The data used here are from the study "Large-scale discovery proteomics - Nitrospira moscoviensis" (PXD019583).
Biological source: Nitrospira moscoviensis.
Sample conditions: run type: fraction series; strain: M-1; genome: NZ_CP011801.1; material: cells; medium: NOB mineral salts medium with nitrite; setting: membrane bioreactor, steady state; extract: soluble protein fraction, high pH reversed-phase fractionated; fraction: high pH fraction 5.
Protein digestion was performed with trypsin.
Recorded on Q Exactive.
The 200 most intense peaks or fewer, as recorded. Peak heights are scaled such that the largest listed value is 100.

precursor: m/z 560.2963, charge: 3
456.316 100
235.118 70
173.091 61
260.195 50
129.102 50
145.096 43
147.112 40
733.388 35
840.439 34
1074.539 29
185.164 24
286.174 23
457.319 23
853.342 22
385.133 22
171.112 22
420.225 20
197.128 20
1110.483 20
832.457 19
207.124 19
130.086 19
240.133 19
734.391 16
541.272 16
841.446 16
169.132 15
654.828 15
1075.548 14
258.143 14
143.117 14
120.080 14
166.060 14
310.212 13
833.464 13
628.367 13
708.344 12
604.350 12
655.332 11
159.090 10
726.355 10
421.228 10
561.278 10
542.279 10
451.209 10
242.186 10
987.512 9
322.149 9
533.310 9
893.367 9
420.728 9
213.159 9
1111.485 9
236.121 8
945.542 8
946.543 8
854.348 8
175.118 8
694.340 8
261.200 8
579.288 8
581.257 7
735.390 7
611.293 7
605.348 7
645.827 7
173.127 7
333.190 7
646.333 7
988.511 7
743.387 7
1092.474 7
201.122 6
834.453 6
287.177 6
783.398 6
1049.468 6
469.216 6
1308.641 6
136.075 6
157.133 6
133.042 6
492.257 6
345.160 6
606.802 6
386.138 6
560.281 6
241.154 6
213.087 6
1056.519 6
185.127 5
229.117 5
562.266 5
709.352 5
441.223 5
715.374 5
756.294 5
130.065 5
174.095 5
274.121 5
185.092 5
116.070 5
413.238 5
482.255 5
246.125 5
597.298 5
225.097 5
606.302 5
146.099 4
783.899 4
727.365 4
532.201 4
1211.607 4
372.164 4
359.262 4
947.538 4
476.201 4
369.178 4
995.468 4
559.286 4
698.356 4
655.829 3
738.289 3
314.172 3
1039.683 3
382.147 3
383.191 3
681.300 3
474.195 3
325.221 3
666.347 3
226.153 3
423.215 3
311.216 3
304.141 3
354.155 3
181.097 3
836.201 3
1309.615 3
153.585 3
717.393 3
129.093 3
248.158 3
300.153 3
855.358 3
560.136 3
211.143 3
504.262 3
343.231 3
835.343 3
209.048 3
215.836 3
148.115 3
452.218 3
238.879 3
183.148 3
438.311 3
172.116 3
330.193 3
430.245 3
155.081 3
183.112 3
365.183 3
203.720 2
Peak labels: y1 147.112, y2 260.195, y3 359.262, y4 456.316, y5++ 286.174, y6 628.367, y7 743.387, y8 840.439, y9 987.512, y10 1074.539, y11 1211.607, y11++ 606.302, y12 1308.641, y12++ 654.828, y15++ 783.398, b2 171.112, b3 258.143, b8++ 420.225, y1-H2O 129.102, y1-NH3 130.086, y2-H2O 242.186, y7-NH3 726.355, y11-H2O++ 597.298, y12-H2O++ 645.827, b3-H2O 240.133, a2 143.117, PHS-H2O internal 304.141, PVL internal 310.212, PHS internal 322.149, HSF-H2O internal 354.155, HSF internal 372.164, PDGD internal 385.133, PHSF internal 469.216, PDGDPV internal 581.257, PHSFPD internal 681.300, imm F 120.080, y1 iso1 148.115, b2 iso1 172.116, y2 iso1 261.200, PVL internal iso1 311.216, PDGD internal iso1 386.138, b8++ iso1 420.728, y4 iso1 457.319, y11++ iso1 606.802, y12-H2O++ iso1 646.333, y12++ iso1 655.332, y12++ iso2 655.829, y7-NH3 iso1 727.365, y15++ iso1 783.899, y8 iso1 841.446, y9 iso1 988.511, y10 iso1 1075.548
Plausible peptides:
1) IGSLPHSFPDGDPVLK, near certain
Modifications: none | Formula: C77H119N19O23 | Matched intensity: 45% | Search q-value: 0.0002 | Organism: Nitrospira moscoviensis | Order taken from the database: none